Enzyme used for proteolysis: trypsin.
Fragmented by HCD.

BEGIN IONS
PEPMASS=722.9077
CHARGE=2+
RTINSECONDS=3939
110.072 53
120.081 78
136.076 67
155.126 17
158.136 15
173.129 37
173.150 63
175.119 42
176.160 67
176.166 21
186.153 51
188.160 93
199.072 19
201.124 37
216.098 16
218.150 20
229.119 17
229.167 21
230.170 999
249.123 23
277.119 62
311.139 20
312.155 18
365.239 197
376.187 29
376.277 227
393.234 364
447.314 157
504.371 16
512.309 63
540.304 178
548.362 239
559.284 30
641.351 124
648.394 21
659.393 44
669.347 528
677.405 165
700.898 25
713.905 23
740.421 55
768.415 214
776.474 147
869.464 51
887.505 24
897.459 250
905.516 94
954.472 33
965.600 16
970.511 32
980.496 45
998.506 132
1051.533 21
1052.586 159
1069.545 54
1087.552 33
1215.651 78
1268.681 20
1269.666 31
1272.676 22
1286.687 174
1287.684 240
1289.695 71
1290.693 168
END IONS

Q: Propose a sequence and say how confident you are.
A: (+229.16)-YFEVETAK(+229.16), 99%

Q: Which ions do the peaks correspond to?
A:
intact tag 230.170
b3 669.347
b1 393.234
b5 897.459
y3 548.362
y1 376.277
b4 768.415
a1 365.239
b2 540.304
y4 677.405
y7 1052.586
y2 447.314
y5 776.474
b6 998.506
a3 641.351
y6 905.516
imm F 120.081
imm Y 136.076
a2 512.309
int FE 277.119
a4 740.421
b7 1069.545
a5 869.464
b6-H2O 980.496
y4-H2O 659.393
int EV-CO 201.124
a6 970.511
int FEV 376.187
y6-H2O 887.505
parent-H2O²⁺ 713.905
int FE-CO 249.123
b7-H2O 1051.533
int EV 229.119

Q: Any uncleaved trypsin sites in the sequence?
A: None present.